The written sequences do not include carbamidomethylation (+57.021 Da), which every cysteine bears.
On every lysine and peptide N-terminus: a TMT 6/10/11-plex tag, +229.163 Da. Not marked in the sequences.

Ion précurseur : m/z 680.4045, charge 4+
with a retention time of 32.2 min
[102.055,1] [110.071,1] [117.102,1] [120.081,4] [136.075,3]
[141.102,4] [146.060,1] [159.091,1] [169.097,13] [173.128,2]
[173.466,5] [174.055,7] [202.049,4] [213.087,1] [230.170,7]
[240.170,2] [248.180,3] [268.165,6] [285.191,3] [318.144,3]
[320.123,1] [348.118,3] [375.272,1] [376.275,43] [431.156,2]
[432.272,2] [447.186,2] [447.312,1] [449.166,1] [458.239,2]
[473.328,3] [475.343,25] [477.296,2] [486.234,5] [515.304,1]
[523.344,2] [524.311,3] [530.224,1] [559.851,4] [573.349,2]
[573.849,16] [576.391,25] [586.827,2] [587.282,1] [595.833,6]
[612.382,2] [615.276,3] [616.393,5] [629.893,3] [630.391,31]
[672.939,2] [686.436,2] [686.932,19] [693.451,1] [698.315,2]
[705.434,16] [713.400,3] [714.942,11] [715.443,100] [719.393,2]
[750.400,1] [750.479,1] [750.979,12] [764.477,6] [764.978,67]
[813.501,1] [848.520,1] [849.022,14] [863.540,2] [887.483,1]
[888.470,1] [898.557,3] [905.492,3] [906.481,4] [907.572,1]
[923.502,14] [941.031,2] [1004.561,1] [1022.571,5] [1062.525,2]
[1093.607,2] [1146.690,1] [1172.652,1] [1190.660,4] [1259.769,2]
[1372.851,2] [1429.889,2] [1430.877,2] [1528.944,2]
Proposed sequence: EFKPSVLIGVPAVW(diox)ETVK (high, 90%)
Molecular formula: C120[13C]12H211N24[15N]3O33
Theoretical neutral mass: 2717.5976 Da
Intensity explained: 81%
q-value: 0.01
Organism: Chaetomium thermophilum
Observed mass: 2717.589 Da
Assigned peaks:
102.055,Imm-E
120.081,Imm-F
141.102,internal PA-28
159.091,Imm-W
169.097,internal PA
230.170,whole tag
268.165,internal VPA
318.144,internal VW(diox)
320.123,internal W(diox)E-28
348.118,internal W(diox)E
376.275,y1
431.156,internal W(diox)ET-18
432.272,b3^2
447.186,internal VW(diox)E
449.166,internal W(diox)ET
475.343,y2
486.234,internal PAVW(diox)
515.304,b5-18^2
524.311,b5^2
573.849,b6^2
576.391,y3
586.827,y8-18^2
595.833,y8^2
615.276,internal PAVW(diox)E
630.391,b7^2
686.932,b8^2
705.434,y4
715.443,b9^2
764.978,b10^2
813.501,b11^2
849.022,b12^2
863.540,b3
898.557,b13^2
905.492,y5-18
906.481,y5-17
923.502,y5
1004.561,y6-18
1022.571,y6
1093.607,y7
1146.690,b6
1172.652,y8-18
1190.660,y8
1259.769,b7
1372.851,b8
1429.889,b9
1528.944,b10

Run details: Derived from Thermochaetoides thermophila. Sample conditions: strain: CGMCC 3.17990; material: mycelium; medium: CCM medium; time: 3 days growth; temperature: 30, 50 and 55 °C mixed in one TMT set; fraction: 4. Proteins were cut into peptides with trypsin. Data were collected with HCD fragmentation on Q Exactive Plus.